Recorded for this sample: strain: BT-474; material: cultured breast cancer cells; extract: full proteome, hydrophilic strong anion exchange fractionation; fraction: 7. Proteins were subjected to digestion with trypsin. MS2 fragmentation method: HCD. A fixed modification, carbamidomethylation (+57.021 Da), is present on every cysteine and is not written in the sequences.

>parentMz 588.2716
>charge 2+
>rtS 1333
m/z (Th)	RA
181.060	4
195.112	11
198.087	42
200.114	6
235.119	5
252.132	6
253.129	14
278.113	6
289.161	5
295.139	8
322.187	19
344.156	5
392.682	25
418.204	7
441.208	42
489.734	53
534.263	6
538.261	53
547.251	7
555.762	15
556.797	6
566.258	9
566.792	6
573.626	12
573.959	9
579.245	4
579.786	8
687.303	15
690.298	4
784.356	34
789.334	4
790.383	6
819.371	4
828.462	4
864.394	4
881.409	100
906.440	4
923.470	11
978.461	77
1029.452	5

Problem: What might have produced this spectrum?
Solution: {"[Carbamyl]-GPPPPPGDENR": "99%"}

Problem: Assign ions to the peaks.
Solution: 195.112 [internal PP], 198.087 [b2], 252.132 [internal PPG], 289.161 [y2], 295.139 [b3], 344.156 [y6++], 392.682 [y7++], 418.204 [y3], 441.208 [y8++], 489.734 [y9++], 538.261 [y10++], 687.303 [y6], 784.356 [y7], 881.409 [y8], 978.461 [y9]